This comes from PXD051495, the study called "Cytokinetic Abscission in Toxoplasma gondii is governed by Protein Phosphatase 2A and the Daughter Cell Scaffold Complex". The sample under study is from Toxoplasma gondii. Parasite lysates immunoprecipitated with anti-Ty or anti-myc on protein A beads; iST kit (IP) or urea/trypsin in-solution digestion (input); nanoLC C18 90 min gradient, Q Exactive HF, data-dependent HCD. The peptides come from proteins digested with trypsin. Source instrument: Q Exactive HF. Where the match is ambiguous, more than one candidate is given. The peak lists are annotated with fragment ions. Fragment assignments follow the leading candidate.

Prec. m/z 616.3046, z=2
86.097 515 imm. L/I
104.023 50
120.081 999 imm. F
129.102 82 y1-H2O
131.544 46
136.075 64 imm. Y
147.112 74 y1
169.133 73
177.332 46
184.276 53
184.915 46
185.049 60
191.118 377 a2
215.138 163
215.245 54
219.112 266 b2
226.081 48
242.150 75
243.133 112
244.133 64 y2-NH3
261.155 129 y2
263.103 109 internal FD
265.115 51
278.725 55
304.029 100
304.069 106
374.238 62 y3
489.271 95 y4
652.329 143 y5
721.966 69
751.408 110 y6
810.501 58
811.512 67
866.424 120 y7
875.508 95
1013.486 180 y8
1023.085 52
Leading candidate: FAFDVYDINK, probability 99%
Molecular formula: C59H82N12O17; Calculated mass: 1230.5921 Da; Matched intensity: 70%; Bonds covered: 8 of 9; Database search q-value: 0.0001; Protein match: Protein phosphatase 2b regulatory subunit, putative (TGME49_213800, A0A125YFW8); Observed mass: 1230.595 Da